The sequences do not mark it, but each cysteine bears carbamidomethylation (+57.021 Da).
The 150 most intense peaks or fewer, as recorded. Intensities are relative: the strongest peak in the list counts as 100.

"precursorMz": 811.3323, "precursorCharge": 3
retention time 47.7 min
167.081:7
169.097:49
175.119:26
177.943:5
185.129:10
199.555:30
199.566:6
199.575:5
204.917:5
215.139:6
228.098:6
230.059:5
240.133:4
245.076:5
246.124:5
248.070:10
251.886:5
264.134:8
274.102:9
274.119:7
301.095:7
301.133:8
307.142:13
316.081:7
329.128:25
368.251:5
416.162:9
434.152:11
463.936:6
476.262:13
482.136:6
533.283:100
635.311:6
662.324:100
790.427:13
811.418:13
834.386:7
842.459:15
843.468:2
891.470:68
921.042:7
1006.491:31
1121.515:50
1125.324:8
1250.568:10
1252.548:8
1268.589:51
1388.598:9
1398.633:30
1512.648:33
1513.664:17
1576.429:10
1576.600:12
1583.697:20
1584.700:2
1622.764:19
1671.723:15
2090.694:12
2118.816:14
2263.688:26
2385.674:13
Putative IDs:
* PACSWCSADEFDDTKEGPGFR 0.99
Mods: only the fixed ones | Error: -3.9 ppm | Intensity explained: 63% | Backbone bonds with an ion: 14 of 20 | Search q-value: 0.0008 | Measured neutral mass: 2430.975 Da | Residues whose order the peaks leave open: P1-A2, W5-S7, D9-E10, P18-F20
Peak annotations:
169.097,b2
175.119,y1
230.059,internal-CS-H2O
245.076,internal-DE
246.124,internal-SW-CO
248.070,internal-CS
274.102,internal-SAD
274.119,internal-SW
301.133,a3
329.128,b3
416.162,b4
434.152,internal-CSW
476.262,y4
533.283,y5
662.324,y6
790.427,y7
891.470,y8
1006.491,y9
1121.515,y10
1250.568,y11-H2O
1268.589,y11
1512.648,y13
1583.697,y14
1584.700,y14 isotope

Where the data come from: The specimen is from Schistosoma mansoni. Experimental condition: material: esophageal fragment; time: adult, 45 days after mouse infection. Proteolysis: trypsin.